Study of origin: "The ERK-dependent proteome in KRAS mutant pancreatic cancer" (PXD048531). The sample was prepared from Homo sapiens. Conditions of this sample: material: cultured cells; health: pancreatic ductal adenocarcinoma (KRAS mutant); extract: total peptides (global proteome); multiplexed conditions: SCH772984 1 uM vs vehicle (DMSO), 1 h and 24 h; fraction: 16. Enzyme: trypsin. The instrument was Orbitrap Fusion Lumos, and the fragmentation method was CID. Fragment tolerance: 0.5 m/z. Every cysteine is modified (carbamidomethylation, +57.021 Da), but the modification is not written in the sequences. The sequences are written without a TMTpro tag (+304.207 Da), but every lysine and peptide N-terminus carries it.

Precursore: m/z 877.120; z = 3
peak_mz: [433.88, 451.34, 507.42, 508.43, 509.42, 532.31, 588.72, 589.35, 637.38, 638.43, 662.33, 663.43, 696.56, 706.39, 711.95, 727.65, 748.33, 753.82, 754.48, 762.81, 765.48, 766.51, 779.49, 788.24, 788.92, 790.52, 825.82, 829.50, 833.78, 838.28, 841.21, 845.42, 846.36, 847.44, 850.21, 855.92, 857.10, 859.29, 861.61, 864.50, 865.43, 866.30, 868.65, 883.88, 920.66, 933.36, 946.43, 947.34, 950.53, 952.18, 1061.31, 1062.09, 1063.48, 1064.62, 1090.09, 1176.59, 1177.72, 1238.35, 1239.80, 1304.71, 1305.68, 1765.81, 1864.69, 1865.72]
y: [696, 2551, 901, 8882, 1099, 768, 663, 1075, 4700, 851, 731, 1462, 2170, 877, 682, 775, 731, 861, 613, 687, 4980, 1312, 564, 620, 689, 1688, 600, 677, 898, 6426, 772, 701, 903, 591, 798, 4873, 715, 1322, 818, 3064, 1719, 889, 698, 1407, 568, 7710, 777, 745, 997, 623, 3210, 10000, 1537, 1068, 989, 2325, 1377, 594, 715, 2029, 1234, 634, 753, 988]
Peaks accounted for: 508.43 (y2); 933.36 (b14++); 765.48 (y4); 637.38 (y3); 1061.31 (b16++); 864.50 (y5); 451.34 (y1); 1176.59 (b8); 696.56 (b10++); 1304.71 (b9); 865.43 (y5 M+1); 790.52 (b5); 1063.48 (b7); 663.43 (y9++); 883.88 (b13++); 1177.72 (b8 M+1); 766.51 (y4 M+1); 1305.68 (b9 M+1); 509.42 (y2 M+1); 1064.62 (b7 M+1); 950.53 (b6); 833.78 (b12++); 753.82 (b11++); 638.43 (y3 M+1); 727.65 (y10++); 662.33 (b3); 1765.81 (b13); 920.66 (y13++)
Candidate peptides: {"EDLGACLLQSDCVVQEGK": 0.99}
Modified residues: only the fixed ones
Formula: C98[13C]14H187N25[15N]4O38S2
Backbone bonds with an ion: 14 of 17
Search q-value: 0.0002
From protein: Cytochrome c oxidase assembly factor 5 (COA5, Q86WW8)
Protein positions: 19-36
Organism: Homo sapiens
Precursor neutral mass: 2628.338 Da